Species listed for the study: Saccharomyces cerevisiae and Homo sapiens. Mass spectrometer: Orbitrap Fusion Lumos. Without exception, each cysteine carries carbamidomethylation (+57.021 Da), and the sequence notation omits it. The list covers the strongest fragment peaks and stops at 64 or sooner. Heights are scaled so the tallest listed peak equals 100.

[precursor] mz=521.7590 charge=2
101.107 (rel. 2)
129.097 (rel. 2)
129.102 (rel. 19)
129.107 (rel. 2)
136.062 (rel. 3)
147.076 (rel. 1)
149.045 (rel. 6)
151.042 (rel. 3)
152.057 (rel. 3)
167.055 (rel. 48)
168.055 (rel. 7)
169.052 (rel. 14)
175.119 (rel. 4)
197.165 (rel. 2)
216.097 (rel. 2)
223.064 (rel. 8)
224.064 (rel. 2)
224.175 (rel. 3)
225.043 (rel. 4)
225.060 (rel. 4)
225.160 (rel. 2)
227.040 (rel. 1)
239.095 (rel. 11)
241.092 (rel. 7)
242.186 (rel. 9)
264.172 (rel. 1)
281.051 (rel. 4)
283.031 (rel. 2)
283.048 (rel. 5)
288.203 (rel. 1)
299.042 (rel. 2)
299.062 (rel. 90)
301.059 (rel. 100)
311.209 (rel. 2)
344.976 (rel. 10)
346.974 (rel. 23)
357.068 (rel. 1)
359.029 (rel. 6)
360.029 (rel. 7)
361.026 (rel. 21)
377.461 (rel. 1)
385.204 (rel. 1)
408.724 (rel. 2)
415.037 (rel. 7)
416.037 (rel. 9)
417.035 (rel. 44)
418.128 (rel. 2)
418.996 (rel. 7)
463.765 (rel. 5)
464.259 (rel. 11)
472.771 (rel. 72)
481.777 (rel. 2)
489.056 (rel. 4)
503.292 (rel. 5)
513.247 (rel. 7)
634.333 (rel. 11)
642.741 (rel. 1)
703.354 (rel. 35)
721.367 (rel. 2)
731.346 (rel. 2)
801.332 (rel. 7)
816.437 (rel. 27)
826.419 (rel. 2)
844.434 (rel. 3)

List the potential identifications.
KLS[+79.9663]MSQLR
Certainty: 99%

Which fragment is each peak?
101.107 = a1, 175.119 = y1, 224.175 = b2-H2O, 225.160 = b2-NH3, 242.186 = b2, 288.203 = y2, 311.209 = b3-H3PO4, 408.724 = y7-H3PO4^2, 472.771 = parent-H3PO4^2, 503.292 = y4, 513.247 = parent-NH3^2, 634.333 = y5, 703.354 = y6-H3PO4, 801.332 = y6, 816.437 = y7-H3PO4

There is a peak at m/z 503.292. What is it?
Identity of m/z 503.292: y4 - the last 4 residues (SQLR), charge 1+.

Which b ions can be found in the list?
b2.

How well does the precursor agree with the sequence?
The mass error is -0.7 ppm, as the calculated m/z is 521.7594.